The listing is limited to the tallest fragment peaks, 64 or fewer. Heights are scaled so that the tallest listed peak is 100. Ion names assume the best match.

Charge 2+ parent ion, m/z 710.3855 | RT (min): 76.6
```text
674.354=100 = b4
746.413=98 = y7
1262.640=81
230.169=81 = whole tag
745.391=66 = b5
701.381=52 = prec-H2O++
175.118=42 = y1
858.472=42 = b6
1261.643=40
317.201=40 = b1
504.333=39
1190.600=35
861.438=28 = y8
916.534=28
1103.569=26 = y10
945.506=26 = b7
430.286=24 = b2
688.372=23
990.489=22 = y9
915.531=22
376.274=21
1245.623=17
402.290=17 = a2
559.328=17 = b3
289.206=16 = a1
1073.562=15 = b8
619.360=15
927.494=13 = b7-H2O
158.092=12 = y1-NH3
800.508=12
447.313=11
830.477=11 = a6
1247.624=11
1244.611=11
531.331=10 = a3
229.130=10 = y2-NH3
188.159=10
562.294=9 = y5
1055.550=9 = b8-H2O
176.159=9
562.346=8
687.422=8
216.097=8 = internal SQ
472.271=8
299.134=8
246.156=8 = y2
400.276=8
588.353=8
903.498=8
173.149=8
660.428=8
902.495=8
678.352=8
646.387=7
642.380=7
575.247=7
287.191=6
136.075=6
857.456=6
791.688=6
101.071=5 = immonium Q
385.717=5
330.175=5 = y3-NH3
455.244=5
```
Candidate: [TMT6plex]-SLEDALSQTAR - near certain, 99%
PTMs: a TMT 6/10/11-plex tag on the N-terminus | Molecular formula: C56[13C]4H103N16[15N]O22 | Monoisotopic mass: 1418.7568 Da | Precursor error: -0.3 ppm | Explained intensity: 61% | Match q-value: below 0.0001 | Species: Felis catus | Order not fixed by the main ion series: none

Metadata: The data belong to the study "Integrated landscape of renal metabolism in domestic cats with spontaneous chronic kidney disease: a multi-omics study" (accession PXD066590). Organism: Felis catus. Sample details: material: kidney cortex. Digestion: trypsin. Acquisition instrument: Orbitrap Fusion Lumos.